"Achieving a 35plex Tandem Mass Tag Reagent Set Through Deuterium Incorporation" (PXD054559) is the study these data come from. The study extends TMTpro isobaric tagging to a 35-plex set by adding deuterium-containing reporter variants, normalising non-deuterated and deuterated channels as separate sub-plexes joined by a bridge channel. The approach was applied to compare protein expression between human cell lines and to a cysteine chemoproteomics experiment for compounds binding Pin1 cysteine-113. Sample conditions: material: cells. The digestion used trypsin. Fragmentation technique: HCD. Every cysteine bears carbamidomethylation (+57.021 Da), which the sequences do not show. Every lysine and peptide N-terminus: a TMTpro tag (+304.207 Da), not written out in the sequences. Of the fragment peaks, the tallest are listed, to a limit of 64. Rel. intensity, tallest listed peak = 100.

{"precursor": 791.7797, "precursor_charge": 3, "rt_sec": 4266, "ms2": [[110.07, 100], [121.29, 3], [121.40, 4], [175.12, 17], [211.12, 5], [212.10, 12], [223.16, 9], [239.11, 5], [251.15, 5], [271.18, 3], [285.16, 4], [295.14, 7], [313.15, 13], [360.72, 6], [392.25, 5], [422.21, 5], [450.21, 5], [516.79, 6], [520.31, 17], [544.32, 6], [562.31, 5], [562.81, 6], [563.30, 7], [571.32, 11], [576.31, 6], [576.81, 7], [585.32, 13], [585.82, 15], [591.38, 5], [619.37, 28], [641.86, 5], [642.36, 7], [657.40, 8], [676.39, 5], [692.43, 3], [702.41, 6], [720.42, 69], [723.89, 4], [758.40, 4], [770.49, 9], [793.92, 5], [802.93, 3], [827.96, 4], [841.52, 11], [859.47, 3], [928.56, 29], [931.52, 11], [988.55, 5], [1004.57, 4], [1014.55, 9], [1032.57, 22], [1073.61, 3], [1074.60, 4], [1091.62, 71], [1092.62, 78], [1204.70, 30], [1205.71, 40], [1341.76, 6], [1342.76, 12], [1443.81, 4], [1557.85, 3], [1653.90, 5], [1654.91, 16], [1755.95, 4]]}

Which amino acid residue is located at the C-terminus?
R, that is, arginine.

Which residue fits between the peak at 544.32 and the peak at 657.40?
That is a gap of 113.08, so it matches leucine or isoleucine (L/I) (residue mass 113.08).

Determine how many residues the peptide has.
A total of 19 residues.

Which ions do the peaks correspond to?
175.12 is y1 +R, 544.32 is y5, 657.40 is y6 +I, 770.49 is y7 +L, 841.52 is y8 +A, 928.56 is y9 +S, 1091.62 is y10 +Y, 1204.70 is y11 +I, 1341.76 is y12 +H, 1653.90 is y15 +PNT, 392.25 is b1 +S, 520.31 is b2 +Q, 619.37 is b3 +V, 720.42 is b4 +T, 931.52 is b6 +PN, 1032.57 is b7 +T, 585.32 is b8^2 +H, 641.86 is b9^2 +I, 271.18 is y2-17, 1073.61 is y10-18, 1074.60 is y10-17, 702.41 is b4-18, 1014.55 is b7-18, 576.31 is b8-18^2, 591.38 is a3, 692.43 is a4, 1004.57 is a7, 211.12 is internal TH-28, 212.10 is internal PN, 223.16 is internal HI-28, 239.11 is internal TH, 251.15 is internal HI, 295.14 is internal TPN-18, 313.15 is internal TPN, 450.21 is internal PNTH, 110.07 is Imm-H, 576.81 is b8-18^2 M+1, 585.82 is b8^2 M+1, 642.36 is b9^2 M+1, 1092.62 is y10 M+1, 1205.71 is y11 M+1

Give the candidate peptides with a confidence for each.
* SQVTPNTHIYSALINAAIR [99%]